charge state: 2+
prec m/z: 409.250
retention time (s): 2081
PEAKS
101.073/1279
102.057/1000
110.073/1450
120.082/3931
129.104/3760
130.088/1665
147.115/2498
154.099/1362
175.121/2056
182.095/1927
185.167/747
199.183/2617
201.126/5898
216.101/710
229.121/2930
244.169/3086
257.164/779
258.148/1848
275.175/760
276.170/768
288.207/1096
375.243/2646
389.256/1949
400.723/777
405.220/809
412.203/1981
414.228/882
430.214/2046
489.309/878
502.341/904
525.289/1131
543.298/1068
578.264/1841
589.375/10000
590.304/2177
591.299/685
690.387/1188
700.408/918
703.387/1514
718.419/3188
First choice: VESIITR (99%)
Modified residues: none; Calculated mass: 816.4705 Da; Bond coverage: 6 of 6; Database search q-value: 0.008; Observed mass: 816.485 Da
Fragment annotation: 175.121 -> y1, 276.170 -> y2, 389.256 -> y3, 502.341 -> y4, 589.375 -> y5, 718.419 -> y6, 229.121 -> b2, 700.408 -> y6-H2O, 201.126 -> a2, 102.057 -> E immonium

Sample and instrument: The sample: material: bacterial cells; medium: meat simulation medium; time: exponential growth phase. The sample was digested using trypsin. Spectra were recorded on Q Exactive HF-X using HCD fragmentation.